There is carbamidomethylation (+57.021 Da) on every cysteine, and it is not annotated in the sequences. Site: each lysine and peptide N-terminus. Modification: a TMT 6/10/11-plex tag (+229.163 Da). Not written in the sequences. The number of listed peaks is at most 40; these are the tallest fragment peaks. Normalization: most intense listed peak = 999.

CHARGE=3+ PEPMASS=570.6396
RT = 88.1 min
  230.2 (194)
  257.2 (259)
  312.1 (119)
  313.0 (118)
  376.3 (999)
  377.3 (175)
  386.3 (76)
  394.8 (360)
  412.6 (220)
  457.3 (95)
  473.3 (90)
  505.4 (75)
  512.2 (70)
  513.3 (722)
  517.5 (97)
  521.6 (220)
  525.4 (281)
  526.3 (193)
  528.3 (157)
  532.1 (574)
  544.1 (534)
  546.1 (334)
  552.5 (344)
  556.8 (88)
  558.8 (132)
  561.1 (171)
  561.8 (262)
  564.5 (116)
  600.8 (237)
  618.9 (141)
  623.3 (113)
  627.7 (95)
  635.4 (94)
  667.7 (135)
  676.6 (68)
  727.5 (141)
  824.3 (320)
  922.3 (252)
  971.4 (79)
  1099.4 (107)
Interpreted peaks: 376.3 (y1 +K), 513.3 (y2 +H), 257.2 (y2++), 394.8 (y4++ +FQ), 544.1 (y7++ +PSD), 600.8 (y8++ +L), 623.3 (b3 +IS(ph)L), 922.3 (b6 +PSD), 667.7 (b9++ +FQH), 635.4 (y9-H3PO4++), 525.4 (b3-H3PO4), 824.3 (b6-H3PO4), 412.6 (b6-H3PO4++), 971.4 (b7-H3PO4), 618.9 (b9-H3PO4++), 377.3 (y1 isotope)
Putative peptide: IS(ph)LPSDFQHK
Chance of being right: 0.99
Molecular formula: C69[13C]8H123N16[15N]2O23P
Precursor mass error: +0.8 ppm
Explained intensity: 56%
Bonds covered: 5 of 9

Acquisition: Taxonomy: Homo sapiens. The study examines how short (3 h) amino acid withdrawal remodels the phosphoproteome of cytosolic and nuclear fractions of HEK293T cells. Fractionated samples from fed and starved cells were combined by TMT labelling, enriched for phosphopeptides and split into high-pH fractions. Experimental condition: strain: HEK293T; material: cells; extract: phosphopeptide enrichment (Fe-NTA); fraction: 1. Protein cleavage by trypsin. Precursors were fragmented using CID; instrument: Orbitrap Fusion Lumos. Expect fragment mass errors of up to 0.5 m/z.